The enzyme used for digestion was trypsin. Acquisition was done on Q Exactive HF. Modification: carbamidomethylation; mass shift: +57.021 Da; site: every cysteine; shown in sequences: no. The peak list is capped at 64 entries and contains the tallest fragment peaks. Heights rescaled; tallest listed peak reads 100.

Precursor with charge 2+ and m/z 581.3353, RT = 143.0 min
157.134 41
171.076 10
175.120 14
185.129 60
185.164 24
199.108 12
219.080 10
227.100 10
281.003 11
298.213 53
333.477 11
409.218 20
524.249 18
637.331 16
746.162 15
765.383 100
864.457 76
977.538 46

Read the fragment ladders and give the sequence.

The 2+ precursor ion, m/z 581.3353, has neutral mass 1160.656 Da.

y ladder, read from the C-terminal end, beginning with water plus a proton (19.018):
y1 175.120: +156.102 = R
y3 409.218: +234.098 = possibly A + Y, or F + S, or H + P (order not shown)
y4 524.249: +115.031 = D
y5 637.331: +113.082 = L/I
y6 765.383: +128.052 = Q
y7 864.457: +99.074 = V
y8 977.538: +113.081 = L/I
Between the last y ion and the whole peptide (MH+): 184.13 = possibly A + L/I (order not shown)

b series read N-terminus first; origin at a proton (1.007):
b2 185.129: +184.122 = possibly A + L/I (order not shown)
b3 298.213: +113.084 = L/I

So far the sequence reads <gap 184.122>LVQLD<gap 234.098>R, with masses in place of the unread parts. I and L are not distinguished.

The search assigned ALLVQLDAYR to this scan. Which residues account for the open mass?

AL weighs 184.121, for the gap of 184.122.
AY weighs 234.100, for the gap of 234.098.
The peptide's calculated mass is 1160.655 Da.

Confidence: near certain, 99%
Fragment assignments: 157.134 -> a2+, 175.120 -> y1+, 185.129 -> b2+, 298.213 -> b3+, 409.218 -> y3+, 524.249 -> y4+, 637.331 -> y5+, 765.383 -> y6+, 864.457 -> y7+, 977.538 -> y8+